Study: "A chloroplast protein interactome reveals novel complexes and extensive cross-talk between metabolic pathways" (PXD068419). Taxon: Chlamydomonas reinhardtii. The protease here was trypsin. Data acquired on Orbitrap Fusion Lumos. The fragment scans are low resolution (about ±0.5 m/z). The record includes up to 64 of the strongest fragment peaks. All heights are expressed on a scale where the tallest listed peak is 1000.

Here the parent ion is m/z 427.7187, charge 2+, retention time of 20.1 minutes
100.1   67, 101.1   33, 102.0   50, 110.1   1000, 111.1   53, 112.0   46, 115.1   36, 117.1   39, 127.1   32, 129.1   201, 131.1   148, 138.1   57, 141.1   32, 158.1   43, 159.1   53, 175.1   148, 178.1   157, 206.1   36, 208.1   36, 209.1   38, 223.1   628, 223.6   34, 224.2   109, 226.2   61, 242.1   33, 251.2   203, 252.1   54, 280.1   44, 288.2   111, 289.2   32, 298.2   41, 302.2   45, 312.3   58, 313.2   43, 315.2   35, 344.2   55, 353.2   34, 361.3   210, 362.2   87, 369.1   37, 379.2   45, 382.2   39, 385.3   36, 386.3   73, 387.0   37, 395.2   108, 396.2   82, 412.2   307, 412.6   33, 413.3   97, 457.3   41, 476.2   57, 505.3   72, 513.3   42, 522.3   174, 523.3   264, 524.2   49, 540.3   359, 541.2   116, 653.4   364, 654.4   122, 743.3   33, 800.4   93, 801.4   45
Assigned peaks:
y1 +R 175.1
y4 +P[+15.9949]GM 476.2
b2 +HI 251.2
b3 +Q 379.2
y1-NH3 158.1
y2-H2O 288.2
b3-H2O 361.3
a2 223.1
Assignment: HIQP[+15.9949]GMR
Match probability: 0.65
Also possible: HIQPGM[+15.9949]R - 0.20
Positional isomers that this scan does not fully resolve.